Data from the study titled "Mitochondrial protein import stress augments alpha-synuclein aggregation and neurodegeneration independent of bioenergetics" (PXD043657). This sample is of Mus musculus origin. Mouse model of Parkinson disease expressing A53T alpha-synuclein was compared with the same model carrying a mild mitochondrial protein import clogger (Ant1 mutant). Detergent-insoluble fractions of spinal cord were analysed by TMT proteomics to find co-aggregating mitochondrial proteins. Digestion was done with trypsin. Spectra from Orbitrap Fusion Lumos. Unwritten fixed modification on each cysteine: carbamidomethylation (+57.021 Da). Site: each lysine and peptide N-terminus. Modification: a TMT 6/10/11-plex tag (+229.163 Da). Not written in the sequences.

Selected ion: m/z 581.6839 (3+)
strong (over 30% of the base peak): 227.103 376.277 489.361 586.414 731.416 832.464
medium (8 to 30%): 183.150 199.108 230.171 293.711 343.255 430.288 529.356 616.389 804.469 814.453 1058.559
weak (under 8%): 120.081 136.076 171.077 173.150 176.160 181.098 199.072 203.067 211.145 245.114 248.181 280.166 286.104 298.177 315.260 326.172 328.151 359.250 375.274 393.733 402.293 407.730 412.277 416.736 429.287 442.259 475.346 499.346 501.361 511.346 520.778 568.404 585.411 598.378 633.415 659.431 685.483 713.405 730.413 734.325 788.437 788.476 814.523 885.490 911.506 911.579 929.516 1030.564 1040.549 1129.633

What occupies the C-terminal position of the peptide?
The residue is lysine (K).

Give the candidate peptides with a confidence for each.
1. ISVSDTPEVPIK [99%]

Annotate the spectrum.
ion	m/z
int TP-H2O	181.098
int PI-CO	183.150
int TP	199.108
int SD	203.067
int PI	211.145
int PE	227.103
tag ion	230.171
y3++	293.711
a1+	315.260
int PEV	326.172
int TPE	328.151
b1+	343.255
y1-NH3+	359.250
y1+	376.277
a2+	402.293
b2-H2O+	412.277
b2+	430.288
y2+	489.361
a3+	501.361
b3-H2O+	511.346
b3+	529.356
y3-H2O+	568.404
y3+	586.414
b4-H2O+	598.378
b4+	616.389
y4+	685.483
b5-H2O+	713.405
b5+	731.416
a6+	804.469
b6-H2O+	814.453
y5+	814.523
b6+	832.464
b7-H2O+	911.506
y6+	911.579
b7+	929.516
a8+	1030.564
b8-H2O+	1040.549
b8+	1058.559

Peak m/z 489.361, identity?
m/z 489.361 corresponds to y2+, i.e. the last 2 residues (IK), charge 1+.

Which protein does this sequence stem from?
Dual specificity protein phosphatase 15 (Dusp15, Q8R4V2), residues 53 to 64.

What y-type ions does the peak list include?
y1, y2, y3, y4, y5 and y6.

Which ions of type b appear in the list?
b1, b2, b3, b4, b5, b6, b7 and b8.